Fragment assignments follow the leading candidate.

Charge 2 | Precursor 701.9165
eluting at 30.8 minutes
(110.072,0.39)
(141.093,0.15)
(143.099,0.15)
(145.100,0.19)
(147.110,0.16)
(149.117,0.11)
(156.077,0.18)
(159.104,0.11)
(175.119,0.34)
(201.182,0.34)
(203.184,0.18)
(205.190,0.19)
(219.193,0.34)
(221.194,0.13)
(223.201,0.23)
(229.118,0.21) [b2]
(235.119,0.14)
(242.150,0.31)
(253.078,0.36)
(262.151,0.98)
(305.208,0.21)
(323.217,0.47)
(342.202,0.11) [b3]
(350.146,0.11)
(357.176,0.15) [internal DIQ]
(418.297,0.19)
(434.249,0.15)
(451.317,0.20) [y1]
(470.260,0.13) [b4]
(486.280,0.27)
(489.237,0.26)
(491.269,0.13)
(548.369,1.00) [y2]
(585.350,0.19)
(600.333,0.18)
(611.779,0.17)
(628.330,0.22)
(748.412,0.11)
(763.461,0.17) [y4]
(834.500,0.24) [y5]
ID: LDIQVASQPK[+304.2054]
Confidence: near certain, 99%
Modifications: an iTRAQ 8-plex tag on K10 | Monoisotopic mass: 1401.8134 Da | Precursor error: +3.6 ppm | Organism: Penaeus vannamei | Neutral mass: 1401.818 Da

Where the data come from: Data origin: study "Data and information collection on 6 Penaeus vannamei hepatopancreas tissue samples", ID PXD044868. Organism of origin: Penaeus vannamei. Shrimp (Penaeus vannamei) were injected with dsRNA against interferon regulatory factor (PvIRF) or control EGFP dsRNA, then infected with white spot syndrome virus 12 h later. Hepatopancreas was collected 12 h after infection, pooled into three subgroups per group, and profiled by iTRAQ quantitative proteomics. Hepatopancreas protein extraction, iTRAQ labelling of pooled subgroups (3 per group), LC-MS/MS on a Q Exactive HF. Conditions of this sample: material: hepatopancreas; treatment: white spot syndrome virus infection; time: 12 h post infection. The digesting enzyme was trypsin. MS used: Q Exactive HF.